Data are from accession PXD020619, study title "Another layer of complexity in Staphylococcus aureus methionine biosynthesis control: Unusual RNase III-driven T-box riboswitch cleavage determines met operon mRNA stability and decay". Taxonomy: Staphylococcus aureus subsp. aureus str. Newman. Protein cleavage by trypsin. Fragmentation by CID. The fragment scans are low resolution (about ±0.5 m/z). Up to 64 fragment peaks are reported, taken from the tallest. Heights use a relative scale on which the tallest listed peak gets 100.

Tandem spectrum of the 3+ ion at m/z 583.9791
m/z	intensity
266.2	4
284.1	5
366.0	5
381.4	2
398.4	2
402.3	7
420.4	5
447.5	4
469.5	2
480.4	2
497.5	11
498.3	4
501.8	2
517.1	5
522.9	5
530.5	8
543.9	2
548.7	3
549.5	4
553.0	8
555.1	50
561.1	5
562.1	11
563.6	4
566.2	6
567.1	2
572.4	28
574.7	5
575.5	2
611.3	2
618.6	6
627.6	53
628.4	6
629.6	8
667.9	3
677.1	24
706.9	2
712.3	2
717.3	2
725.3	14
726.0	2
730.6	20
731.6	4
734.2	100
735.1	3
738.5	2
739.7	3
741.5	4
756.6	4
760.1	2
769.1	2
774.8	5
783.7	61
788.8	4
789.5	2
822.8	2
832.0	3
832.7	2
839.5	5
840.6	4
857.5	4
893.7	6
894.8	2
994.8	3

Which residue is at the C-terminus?
That is lysine (K).

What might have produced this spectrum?
SPVNVMQTYTVKPGTK - 99%

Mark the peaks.
734.2 = y13²⁺; 783.7 = y14²⁺; 627.6 = y11²⁺; 555.1 = y15³⁺; 677.1 = y12²⁺; 730.6 = y7; 725.3 = y13-H2O²⁺; 497.5 = b5; 562.1 = y10²⁺; 629.6 = y6; 530.5 = y5; 402.3 = y4; 893.7 = y8; 756.6 = b7; 857.5 = b8; 498.3 = b5 13C; 731.6 = y7 13C; 447.5 = y8²⁺; 832.0 = y15²⁺; 480.4 = b5-NH3; 894.8 = y8 13C; 398.4 = b4

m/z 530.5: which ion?
m/z 530.5 represents y5, namely the last 5 residues (KPGTK), charge 1+.

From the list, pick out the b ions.
b4, b5, b7 and b8.

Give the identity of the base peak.
m/z 734.2 is due to y13²⁺, that is, the last 13 residues (NVMQTYTVKPGTK), charge 2+.